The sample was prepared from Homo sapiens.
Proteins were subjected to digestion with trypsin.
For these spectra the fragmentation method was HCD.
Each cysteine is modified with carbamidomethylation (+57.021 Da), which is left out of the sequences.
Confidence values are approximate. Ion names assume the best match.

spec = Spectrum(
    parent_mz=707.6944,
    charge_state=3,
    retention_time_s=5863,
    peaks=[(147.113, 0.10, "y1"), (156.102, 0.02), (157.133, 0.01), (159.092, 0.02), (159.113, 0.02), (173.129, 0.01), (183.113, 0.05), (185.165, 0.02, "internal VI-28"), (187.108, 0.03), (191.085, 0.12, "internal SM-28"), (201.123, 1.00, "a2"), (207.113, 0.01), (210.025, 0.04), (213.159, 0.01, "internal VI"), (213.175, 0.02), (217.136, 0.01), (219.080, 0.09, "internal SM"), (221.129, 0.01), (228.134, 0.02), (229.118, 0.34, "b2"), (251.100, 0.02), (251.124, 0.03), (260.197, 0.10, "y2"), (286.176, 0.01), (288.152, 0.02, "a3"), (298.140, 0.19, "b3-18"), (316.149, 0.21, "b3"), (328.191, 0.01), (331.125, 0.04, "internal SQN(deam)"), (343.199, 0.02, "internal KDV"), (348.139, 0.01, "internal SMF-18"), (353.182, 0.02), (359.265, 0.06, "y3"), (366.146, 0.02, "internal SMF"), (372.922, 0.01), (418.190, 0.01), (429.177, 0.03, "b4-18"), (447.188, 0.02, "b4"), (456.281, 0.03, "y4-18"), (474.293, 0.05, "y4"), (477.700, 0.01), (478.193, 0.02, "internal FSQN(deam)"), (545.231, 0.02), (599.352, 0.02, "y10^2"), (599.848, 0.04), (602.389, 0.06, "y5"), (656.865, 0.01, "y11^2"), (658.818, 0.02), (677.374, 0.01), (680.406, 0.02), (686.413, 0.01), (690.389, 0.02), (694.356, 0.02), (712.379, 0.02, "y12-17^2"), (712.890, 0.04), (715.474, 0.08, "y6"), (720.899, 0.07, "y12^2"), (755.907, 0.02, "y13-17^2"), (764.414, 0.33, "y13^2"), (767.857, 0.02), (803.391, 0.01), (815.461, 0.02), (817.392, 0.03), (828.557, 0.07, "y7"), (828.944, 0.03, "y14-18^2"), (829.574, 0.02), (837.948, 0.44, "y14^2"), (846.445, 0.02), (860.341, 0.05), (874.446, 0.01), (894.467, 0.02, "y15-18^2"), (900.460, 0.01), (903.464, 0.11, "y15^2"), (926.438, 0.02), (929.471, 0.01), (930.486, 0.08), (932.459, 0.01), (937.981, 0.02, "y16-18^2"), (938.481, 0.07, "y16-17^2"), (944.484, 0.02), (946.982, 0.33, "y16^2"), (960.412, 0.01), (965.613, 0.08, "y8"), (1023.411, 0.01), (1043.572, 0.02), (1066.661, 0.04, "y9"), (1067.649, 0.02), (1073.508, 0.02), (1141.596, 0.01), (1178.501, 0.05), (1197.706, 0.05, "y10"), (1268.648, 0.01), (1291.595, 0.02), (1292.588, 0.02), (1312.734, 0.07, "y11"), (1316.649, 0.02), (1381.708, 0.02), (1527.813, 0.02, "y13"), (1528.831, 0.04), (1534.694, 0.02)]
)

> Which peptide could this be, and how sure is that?
DLSMFSQN(deam)MTHIIKDVIK
Chance of being right: 98%

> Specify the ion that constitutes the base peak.
m/z 201.123 is due to a2, that is, the first 2 residues (DL), charge 1+, minus CO.

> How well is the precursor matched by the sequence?
theoretical_mz=707.6955; error=-1.5 ppm.

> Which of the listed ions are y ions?
y1, y2, y3, y4, y5, y6, y7, y8, y9, y10, y11, y12, y13, y14, y15 and y16.